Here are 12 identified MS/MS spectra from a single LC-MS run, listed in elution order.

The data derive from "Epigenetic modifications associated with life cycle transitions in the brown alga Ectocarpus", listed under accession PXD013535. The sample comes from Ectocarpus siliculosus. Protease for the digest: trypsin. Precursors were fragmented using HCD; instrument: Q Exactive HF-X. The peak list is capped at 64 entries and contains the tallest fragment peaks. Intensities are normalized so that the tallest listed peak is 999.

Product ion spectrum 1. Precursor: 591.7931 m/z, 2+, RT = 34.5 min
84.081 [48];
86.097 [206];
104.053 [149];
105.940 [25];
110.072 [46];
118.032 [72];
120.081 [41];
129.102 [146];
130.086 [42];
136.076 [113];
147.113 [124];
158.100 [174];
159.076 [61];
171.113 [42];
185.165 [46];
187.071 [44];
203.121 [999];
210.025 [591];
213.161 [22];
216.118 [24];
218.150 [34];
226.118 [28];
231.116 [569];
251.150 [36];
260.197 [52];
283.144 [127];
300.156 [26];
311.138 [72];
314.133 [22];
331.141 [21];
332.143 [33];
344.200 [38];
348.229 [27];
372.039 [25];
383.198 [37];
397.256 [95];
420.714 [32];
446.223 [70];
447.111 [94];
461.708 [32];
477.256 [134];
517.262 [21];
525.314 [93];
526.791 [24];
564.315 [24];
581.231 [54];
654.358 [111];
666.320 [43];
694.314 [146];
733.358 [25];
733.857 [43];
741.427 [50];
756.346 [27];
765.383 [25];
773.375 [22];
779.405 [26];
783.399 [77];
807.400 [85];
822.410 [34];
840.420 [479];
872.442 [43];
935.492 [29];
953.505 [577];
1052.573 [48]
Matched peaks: {"y(1) +K": 147.113, "y(4) +PSD": 446.223, "y(5) +A": 517.262, "y(7) +QQ": 773.375, "y(8) +V": 872.442, "b(2) +YF": 311.138, "b(5) +VQQ": 666.320, "y(1)-H2O": 129.102, "y(1)-NH3": 130.086, "y(3)-NH3": 332.143, "y(7)-NH3": 756.346, "a(2)": 283.144, "K-NH3 immonium": 84.081, "F immonium": 120.081, "Y immonium": 136.076}
Best match: YFVQQAPSDK, probability 0.90
Apparently also in the isolation window: MVLGEEGAHIK/2 at m/z 592.31, with b(2) 231.116, y(2) 260.197, b(3) 344.200, y(3) 397.256, y(5) 525.314, y(6) 654.358, y(7) 783.399, y(8) 840.420, y(9) 953.505, y(10) 1052.573

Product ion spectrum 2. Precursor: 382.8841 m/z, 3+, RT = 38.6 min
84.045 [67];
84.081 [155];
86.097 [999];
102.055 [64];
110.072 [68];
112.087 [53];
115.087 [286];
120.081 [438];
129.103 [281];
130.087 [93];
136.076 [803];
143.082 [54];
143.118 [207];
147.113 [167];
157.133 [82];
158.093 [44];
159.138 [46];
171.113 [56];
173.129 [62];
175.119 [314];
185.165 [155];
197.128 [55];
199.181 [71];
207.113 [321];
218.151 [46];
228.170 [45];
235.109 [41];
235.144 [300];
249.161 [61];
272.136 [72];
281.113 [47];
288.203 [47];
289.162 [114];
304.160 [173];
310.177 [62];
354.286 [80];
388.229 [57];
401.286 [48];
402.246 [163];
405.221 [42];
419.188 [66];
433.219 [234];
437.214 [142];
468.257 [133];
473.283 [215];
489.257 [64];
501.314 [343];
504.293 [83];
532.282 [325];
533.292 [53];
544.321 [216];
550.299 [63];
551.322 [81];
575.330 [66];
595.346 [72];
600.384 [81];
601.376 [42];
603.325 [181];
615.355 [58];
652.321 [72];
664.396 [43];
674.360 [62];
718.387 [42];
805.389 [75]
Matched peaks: {"y(1) +R": 175.119, "y(2) +N": 289.162, "y(3) +I": 402.246, "y(4) +A": 473.283, "y(5) +A": 544.321, "y(6) +A": 615.355, "b(3) +RFE": 433.219, "b(4) +V": 532.282, "b(5) +A": 603.325, "b(6) +A": 674.360, "y(1)-NH3": 158.093, "y(2)-NH3": 272.136, "a(3)": 405.221, "a(4)": 504.293, "a(5)": 575.330, "E-H2O immonium": 84.045, "L/I immonium": 86.097, "E immonium": 102.055, "R-NH3 immonium": 112.087, "F immonium": 120.081}
Best match: RFEVAAAINR, probability 0.99

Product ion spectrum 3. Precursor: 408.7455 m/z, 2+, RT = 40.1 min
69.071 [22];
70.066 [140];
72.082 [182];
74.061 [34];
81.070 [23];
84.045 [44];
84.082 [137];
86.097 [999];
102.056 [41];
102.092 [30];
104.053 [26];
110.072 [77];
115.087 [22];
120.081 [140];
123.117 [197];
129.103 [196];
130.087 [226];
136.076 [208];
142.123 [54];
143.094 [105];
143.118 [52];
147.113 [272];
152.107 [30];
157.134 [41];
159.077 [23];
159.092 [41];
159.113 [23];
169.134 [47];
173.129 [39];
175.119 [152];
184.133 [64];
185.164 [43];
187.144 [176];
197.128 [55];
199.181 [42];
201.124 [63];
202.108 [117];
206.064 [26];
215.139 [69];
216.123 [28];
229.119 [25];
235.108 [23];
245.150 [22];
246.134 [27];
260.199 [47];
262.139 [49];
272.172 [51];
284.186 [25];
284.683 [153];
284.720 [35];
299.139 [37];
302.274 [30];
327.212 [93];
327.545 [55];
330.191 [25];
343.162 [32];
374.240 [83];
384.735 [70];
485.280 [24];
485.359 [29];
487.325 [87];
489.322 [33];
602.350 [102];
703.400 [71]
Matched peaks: {"y(1) +K": 147.113, "y(2) +L": 260.199, "y(4) +GG": 374.240, "y(5) +I": 487.325, "y(6) +D": 602.350, "y(7) +T": 703.400, "b(2) +LT": 215.139, "y(1)-H2O": 129.103, "y(1)-NH3": 130.087, "b(2)-H2O": 197.128, "a(2)": 187.144, "internal DIGG": 343.162, "T immonium": 74.061, "K-NH3 immonium": 84.082, "L/I immonium": 86.097}
Best match: LTDIGGLK, probability 0.99

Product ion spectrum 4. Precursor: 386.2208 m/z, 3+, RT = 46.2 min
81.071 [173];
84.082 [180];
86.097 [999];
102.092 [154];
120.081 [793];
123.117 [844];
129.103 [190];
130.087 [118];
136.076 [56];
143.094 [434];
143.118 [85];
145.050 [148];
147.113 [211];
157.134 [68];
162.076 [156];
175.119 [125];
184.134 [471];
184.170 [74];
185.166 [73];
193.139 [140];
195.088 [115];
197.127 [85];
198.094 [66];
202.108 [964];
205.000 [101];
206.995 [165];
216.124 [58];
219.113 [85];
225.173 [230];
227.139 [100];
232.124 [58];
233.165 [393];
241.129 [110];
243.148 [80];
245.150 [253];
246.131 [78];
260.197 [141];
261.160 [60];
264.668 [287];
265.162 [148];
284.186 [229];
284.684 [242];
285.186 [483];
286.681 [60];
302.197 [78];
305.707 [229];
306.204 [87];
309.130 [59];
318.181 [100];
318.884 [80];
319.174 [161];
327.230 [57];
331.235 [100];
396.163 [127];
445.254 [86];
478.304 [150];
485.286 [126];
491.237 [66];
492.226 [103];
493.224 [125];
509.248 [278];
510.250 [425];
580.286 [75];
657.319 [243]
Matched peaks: {"y(1) +K": 147.113, "y(2) +I": 260.197, "y(3) +A": 331.235, "y(4) +F": 478.304, "b(2) +GH": 195.088, "b(3) +N": 309.130, "b(4) +S": 396.163, "b(5) +I": 509.248, "b(6) +A": 580.286, "y(1)-H2O": 129.103, "y(1)-NH3": 130.087, "b(5)-H2O": 491.237, "b(5)-NH3": 492.226, "internal AVF": 318.181, "K-NH3 immonium": 84.082, "L/I immonium": 86.097, "F immonium": 120.081}
Best match: GHNSIAVFAIK, probability 0.99

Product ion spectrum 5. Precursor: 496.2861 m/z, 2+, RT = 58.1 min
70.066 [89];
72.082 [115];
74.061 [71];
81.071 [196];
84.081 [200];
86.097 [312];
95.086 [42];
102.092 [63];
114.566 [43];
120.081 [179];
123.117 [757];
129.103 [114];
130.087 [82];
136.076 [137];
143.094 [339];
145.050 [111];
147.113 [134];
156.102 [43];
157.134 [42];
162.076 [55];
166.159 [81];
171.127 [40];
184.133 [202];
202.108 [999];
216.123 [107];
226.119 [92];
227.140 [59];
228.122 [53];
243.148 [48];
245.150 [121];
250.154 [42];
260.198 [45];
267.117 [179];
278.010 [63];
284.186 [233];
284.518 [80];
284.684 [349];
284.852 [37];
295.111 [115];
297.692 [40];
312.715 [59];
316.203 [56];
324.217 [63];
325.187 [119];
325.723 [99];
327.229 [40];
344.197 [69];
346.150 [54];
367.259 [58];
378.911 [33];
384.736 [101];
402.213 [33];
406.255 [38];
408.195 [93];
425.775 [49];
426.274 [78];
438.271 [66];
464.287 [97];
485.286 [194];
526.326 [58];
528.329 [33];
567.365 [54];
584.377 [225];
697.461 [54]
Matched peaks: {"y(1) +K": 147.113, "y(2) +I": 260.198, "y(5) +PQV": 584.377, "y(6) +L": 697.461, "b(2) +M[Oxidation]F": 295.111, "b(3) +L": 408.195, "y(1)-H2O": 129.103, "y(1)-NH3": 130.087, "b(3)-CH4SO": 344.197, "a(2)": 267.117, "precursor-CH4SO++": 464.287, "internal PQV": 325.187, "internal LPQV": 438.271, "P immonium": 70.066, "V immonium": 72.082, "K-NH3 immonium": 84.081, "L/I immonium": 86.097, "F immonium": 120.081}
Best match: M[Oxidation]FLPQVIK, probability 0.99

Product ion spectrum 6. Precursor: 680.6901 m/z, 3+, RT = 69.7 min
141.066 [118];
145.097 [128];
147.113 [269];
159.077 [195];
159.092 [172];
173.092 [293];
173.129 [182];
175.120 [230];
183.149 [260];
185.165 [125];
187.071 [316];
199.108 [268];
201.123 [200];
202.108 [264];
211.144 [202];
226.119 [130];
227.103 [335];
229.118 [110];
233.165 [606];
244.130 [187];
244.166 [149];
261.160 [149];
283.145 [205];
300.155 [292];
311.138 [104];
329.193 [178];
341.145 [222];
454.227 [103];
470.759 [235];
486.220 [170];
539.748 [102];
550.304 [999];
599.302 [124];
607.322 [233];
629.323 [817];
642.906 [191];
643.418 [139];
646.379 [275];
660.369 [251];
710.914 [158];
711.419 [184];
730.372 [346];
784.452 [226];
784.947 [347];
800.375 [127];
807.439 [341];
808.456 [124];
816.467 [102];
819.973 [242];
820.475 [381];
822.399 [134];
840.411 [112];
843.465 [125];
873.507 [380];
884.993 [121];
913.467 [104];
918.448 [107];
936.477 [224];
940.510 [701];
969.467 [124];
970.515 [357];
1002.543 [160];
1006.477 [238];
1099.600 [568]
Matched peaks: {"y(1) +K": 147.113, "y(5)": 629.323, "y(6) +T": 730.372, "y(7) +L": 843.465, "y(8) +P": 940.510, "y(8)++": 470.759, "b(2) +GE": 187.071, "b(3) +I": 300.155, "b(5) +DA": 486.220, "b(6) +I": 599.302, "a(2)": 159.077}
Best match: GEIDAIVTTAEPLTPQQEK, probability 0.99
Apparently also in the isolation window: FIPENISGEILK/2 at m/z 680.38, with b(2) 261.160, y(6) 646.379, y(8) 873.507, y(9) 1002.543, y(10) 1099.600

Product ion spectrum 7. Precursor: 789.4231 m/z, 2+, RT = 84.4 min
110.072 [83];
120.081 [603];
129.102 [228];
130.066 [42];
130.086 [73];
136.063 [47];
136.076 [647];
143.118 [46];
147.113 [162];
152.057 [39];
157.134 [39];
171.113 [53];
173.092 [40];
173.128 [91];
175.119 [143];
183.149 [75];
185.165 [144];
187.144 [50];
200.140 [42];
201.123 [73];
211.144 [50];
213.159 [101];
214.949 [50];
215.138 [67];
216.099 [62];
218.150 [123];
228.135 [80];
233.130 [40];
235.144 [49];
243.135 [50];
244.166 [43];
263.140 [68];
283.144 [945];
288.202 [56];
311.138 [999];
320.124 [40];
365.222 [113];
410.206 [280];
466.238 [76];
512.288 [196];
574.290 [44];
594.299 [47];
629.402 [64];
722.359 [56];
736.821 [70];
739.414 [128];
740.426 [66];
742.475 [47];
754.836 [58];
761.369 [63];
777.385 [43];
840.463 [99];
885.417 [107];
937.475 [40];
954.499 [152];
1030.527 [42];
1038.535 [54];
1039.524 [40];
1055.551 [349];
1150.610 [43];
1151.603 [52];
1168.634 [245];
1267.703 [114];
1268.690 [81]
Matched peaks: {"y(1) +K": 147.113, "y(2) +A": 218.150, "y(3) +F": 365.222, "y(4) +F": 512.288, "y(7) +GGI": 739.414, "y(8) +T": 840.463, "y(9) +N": 954.499, "y(10) +T": 1055.551, "y(11) +L": 1168.634, "y(12) +V": 1267.703, "b(2) +FY": 311.138, "b(3) +V": 410.206, "y(1)-H2O": 129.102, "y(1)-NH3": 130.086, "y(2)-H2O": 200.140, "y(2)-NH3": 201.123, "y(9)-NH3": 937.475, "y(11)-NH3": 1151.603, "a(2)": 283.144, "internal GI-CO": 143.118, "internal GI": 171.113, "internal VL-CO": 185.165, "internal LT-CO": 187.144, "internal VL": 213.159, "internal LT": 215.138, "internal TN": 216.099, "internal GGI": 228.135, "internal YV-CO": 235.144, "internal YV": 263.140, "F immonium": 120.081, "Y immonium": 136.076}
Best match: FYVLTNTGGIFFAK, probability 0.99

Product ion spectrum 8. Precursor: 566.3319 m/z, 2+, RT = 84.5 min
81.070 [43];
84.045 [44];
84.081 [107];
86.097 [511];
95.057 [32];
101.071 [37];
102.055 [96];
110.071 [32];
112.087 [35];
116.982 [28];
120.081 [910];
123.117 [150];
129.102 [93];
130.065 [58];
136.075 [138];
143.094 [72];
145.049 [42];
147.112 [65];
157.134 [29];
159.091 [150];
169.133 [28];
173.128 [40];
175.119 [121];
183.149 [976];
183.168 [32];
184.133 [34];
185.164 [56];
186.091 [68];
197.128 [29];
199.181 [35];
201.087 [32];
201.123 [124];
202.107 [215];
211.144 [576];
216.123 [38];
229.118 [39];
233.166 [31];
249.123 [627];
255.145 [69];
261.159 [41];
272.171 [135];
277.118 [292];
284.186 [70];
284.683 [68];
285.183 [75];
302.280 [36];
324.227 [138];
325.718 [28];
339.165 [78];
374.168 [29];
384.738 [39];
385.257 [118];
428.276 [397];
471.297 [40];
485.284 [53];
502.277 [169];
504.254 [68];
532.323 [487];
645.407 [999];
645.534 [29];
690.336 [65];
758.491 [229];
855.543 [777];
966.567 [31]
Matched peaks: {"y(1) +R": 175.119, "y(2) +P": 272.171, "y(3) +L": 385.257, "y(4) +F": 532.323, "y(5) +L": 645.407, "y(6) +I": 758.491, "y(7) +P": 855.543, "y(7)++": 428.276, "b(2) +FE": 277.118, "b(3) +P": 374.168, "y(2)-NH3": 255.145, "y(8)-H2O": 966.567, "a(2)": 249.123, "internal PI-CO": 183.149, "internal PI": 211.144, "internal LF-CO": 233.166, "internal LF": 261.159, "internal PIL": 324.227, "internal PILF": 471.297, "E-H2O immonium": 84.045, "L/I immonium": 86.097, "E immonium": 102.055, "R-NH3 immonium": 112.087, "F immonium": 120.081}
Best match: FEPILFLPR, probability 0.99

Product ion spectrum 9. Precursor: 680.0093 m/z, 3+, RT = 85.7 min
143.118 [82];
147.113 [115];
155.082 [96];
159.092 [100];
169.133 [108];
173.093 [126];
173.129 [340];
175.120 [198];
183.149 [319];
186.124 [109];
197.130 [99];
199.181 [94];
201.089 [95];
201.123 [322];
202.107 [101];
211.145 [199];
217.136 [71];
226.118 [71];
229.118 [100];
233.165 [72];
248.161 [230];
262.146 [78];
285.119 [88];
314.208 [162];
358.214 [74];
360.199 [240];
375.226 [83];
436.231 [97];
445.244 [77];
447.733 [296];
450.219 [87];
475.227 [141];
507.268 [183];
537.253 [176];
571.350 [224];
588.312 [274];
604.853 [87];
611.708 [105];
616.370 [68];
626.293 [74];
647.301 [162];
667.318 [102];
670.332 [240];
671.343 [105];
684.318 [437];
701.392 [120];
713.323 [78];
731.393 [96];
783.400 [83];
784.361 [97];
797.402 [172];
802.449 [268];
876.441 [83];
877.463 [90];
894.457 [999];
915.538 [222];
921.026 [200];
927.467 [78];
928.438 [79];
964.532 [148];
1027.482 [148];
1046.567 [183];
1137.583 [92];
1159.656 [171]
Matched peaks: {"y(1) +K": 147.113, "y(2) +T": 248.161, "y(4) +SD": 450.219, "y(5) +S": 537.253, "y(6) +F": 684.318, "y(7) +L": 797.402, "y(8) +P": 894.457, "y(8)++": 447.733, "y(11) +SGV": 1137.583, "b(2) +AE": 201.089, "y(8)-H2O": 876.441, "b(6)-H2O": 626.293, "b(7)-H2O": 713.323, "b(8)-H2O": 784.361, "b(11)-H2O": 1027.482, "a(2)": 173.093, "internal PLF": 358.214, "internal PLFS": 445.244, "internal PLFSSD": 647.301, "W immonium": 159.092}
Best match: AEGTWVSAVSGVPLFSSDTK, probability 0.90

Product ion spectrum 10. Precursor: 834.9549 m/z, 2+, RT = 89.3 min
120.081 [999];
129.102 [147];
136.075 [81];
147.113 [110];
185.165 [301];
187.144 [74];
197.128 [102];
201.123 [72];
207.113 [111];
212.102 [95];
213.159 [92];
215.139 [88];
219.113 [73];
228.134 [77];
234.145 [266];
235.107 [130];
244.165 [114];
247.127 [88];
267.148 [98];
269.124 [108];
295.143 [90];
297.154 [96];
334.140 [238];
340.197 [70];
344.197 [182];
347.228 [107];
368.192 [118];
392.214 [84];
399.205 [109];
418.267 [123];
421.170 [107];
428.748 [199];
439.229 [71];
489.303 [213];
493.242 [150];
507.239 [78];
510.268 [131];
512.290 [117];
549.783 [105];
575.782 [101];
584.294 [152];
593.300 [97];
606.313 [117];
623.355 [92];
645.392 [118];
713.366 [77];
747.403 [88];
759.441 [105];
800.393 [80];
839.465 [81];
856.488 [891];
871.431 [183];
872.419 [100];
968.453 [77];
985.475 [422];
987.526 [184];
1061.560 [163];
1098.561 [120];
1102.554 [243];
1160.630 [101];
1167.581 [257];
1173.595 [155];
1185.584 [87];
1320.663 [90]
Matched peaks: {"y(1) +K": 147.113, "y(2) +P": 244.165, "y(6)": 747.403, "y(9) +NSL": 1061.560, "y(10) +V": 1160.630, "b(2) +IT": 215.139, "y(1)-H2O": 129.102, "b(2)-H2O": 197.128, "b(3)-H2O": 344.197, "a(2)": 187.144, "F immonium": 120.081}
Best match: ITFFVNSLFVEQPK, probability 0.90

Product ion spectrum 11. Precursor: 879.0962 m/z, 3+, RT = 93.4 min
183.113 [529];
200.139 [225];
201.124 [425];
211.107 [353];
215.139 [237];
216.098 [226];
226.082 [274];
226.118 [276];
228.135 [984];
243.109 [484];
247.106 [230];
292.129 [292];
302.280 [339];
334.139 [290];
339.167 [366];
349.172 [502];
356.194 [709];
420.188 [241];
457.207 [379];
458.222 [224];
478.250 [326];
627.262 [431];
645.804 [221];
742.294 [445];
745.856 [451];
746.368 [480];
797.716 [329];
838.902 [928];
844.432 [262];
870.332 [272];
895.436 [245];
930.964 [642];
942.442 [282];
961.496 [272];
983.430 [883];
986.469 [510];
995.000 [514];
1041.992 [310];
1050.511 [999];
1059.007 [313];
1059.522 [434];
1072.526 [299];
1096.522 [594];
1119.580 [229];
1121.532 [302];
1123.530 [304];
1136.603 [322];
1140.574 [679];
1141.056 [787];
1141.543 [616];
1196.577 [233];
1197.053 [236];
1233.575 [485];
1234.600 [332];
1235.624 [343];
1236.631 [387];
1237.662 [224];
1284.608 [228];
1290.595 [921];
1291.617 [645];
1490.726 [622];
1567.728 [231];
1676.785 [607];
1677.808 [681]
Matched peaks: {"y(3) +SDK": 349.172, "y(5) +YD": 627.262, "y(6) +D": 742.294, "y(7) +Q": 870.332, "y(8) +L": 983.430, "y(9) +I": 1096.522, "y(10) +H": 1233.575, "y(11) +G": 1290.595, "y(11)++": 645.804, "y(13) +SI": 1490.726, "y(13)++": 745.856, "y(14) +W": 1676.785, "y(14)++": 838.902, "y(15)++ +I": 895.436, "y(16)++ +A": 930.964, "y(17)++ +Q": 995.000, "y(18)++ +Q": 1059.007, "b(2) +LN": 228.135, "b(3) +Q": 356.194, "y(17)-NH3++": 986.469, "y(18)-NH3++": 1050.511, "b(2)-NH3": 211.107, "b(3)-NH3": 339.167, "a(2)": 200.139, "internal SI-H2O": 183.113, "internal SI": 201.124, "internal NQ": 243.109, "internal QY": 292.129, "internal QYQ": 420.188}
Best match: LNQYQQAIWSIGHILQDYDSDK, probability 0.99

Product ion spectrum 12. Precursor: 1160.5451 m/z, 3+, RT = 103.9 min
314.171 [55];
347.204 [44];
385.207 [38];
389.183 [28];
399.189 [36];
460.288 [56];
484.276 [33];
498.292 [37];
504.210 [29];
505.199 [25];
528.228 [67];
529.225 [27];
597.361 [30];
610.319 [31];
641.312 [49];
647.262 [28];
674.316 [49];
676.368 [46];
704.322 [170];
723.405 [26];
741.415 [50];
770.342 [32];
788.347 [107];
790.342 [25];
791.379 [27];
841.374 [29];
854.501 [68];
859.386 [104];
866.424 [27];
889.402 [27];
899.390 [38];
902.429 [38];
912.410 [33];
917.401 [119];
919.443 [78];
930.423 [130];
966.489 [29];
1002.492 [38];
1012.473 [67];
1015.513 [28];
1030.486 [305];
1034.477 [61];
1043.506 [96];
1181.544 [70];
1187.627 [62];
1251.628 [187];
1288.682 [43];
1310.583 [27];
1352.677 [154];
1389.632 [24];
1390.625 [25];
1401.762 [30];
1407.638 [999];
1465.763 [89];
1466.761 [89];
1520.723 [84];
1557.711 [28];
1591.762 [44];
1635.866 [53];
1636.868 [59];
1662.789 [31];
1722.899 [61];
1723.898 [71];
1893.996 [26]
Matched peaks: {"y(3) +ATR": 347.204, "y(4) +I": 460.288, "y(6) +TD": 676.368, "y(7) +D": 791.379, "y(8) +Q": 919.443, "y(9) +D": 1034.477, "y(10) +F": 1181.544, "y(11) +E": 1310.583, "y(12) +P": 1407.638, "y(12)++": 704.322, "y(13) +I": 1520.723, "y(14) +A": 1591.762, "y(15) +A": 1662.789, "b(3) +M[Oxidation]LQ": 389.183, "b(4) +D": 504.210, "b(6) +GI": 674.316, "b(9) +DGA": 917.401, "b(10) +I": 1030.486, "b(15)": 1557.711, "y(8)-NH3": 902.429, "y(12)-H2O": 1389.632, "y(12)-NH3": 1390.625, "b(6)-CH4SO": 610.319, "b(9)-H2O": 899.390, "b(10)-CH4SO": 966.489, "b(10)-H2O": 1012.473, "a(9)": 889.402, "a(10)": 1002.492, "internal PSVD": 399.189, "internal DELM[Oxidation]": 505.199, "internal PSVDE": 528.228, "internal PSVDEL": 641.312}
Best match: M[Oxidation]LQDGIDGAIPSVDELM[Oxidation]AAIPEFDQDTDIATR, probability 0.99